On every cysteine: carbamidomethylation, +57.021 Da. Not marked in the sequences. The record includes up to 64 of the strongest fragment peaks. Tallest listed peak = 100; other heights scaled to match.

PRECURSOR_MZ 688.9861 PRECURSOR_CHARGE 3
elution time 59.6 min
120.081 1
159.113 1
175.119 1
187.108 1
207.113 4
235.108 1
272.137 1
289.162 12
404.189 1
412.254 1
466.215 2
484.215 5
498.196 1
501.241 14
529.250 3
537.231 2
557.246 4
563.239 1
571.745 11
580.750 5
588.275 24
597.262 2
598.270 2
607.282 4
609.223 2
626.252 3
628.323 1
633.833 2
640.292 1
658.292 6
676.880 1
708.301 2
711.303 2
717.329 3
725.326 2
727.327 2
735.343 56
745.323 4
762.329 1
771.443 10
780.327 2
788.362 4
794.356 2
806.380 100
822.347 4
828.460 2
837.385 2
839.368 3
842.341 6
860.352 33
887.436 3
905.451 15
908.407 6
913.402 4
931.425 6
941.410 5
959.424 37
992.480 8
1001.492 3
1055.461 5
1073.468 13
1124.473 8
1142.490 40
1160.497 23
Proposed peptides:
1. SFQGHTSDVNSVAFSPDNR: 99%
PTMs: none | Formula: C87H129N27O32 | Theoretical neutral mass: 2063.9297 Da | Share of listed intensity explained: 85% | Bonds covered: 15 of 18 | Protein's organism: Toxoplasma gondii | Neutral mass: 2063.936 Da
Fragment matches: F immonium at 120.081 | SV-CO internal at 159.113 | y1 at 175.119 | SV internal at 187.108 | a2 at 207.113 | b2 at 235.108 | y2-NH3 at 272.137 | y2 at 289.162 | y3 at 404.189 | y4-NH3 at 484.215 | y4 at 501.241 | a5 at 529.250 | b10 2+ at 537.231 | b5 at 557.246 | b11-H2O 2+ at 571.745 | b11 2+ at 580.750 | y5 at 588.275 | b6 at 658.292 | y6-H2O at 717.329 | y6 at 735.343 | b7 at 745.323 | y7-H2O at 788.362 | y7 at 806.380 | b8-H2O at 842.341 | b8 at 860.352 | y8-H2O at 887.436 | y8 at 905.451 | a9 at 931.425 | b9-H2O at 941.410 | b9 at 959.424 | y9 at 992.480 | b10-H2O at 1055.461 | b10 at 1073.468 | b11-H2O at 1142.490 | b11 at 1160.497

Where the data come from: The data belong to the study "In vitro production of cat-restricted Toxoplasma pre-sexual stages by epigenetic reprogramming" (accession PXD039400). The study covers Homo sapiens and Toxoplasma gondii RH. The sample: strain: RH AP2XII-1 mAID / AP2XI-2 mAID; material: infected human foreskin fibroblast cells; genotype: AP2XII-1 and AP2XI-2 conditional double knockdown (auxin-inducible degron); treatment: indole-3-acetic acid (AP2 depletion); time: 48 h; medium: DMEM with 10% fetal bovine serum. Proteins were subjected to digestion with trypsin. The mass spectrometer was Q Exactive HF.